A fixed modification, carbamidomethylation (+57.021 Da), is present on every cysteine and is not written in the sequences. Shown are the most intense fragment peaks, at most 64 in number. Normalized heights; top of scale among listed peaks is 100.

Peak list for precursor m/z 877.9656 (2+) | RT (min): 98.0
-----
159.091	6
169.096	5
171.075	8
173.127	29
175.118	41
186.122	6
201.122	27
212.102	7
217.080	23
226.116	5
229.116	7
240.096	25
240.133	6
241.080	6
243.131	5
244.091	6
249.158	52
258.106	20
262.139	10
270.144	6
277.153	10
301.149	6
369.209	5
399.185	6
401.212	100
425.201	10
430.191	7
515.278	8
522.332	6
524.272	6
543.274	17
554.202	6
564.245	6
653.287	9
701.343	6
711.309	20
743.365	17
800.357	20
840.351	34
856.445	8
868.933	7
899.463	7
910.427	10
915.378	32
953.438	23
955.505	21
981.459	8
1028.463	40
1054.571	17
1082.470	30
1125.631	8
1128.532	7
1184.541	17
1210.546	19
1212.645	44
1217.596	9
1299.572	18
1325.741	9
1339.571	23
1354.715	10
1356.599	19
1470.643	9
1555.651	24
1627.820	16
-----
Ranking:
1. KGDEISAVVLQVDPER - 99%
Backbone bonds with an ion: 11 of 15
Fragment annotation: 169.096: b2-17, 175.118: y1, 186.122: b2, 301.149: b3, 401.212: y3, 430.191: b4, 515.278: a5, 543.274: b5, 701.343: b7, 743.365: y6, 856.445: y7, 955.505: y8, 1054.571: y9, 1125.631: y10, 1212.645: y11, 1325.741: y12, 1354.715: b13

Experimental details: Enzyme: trypsin. Acquisition instrument: Q Exactive.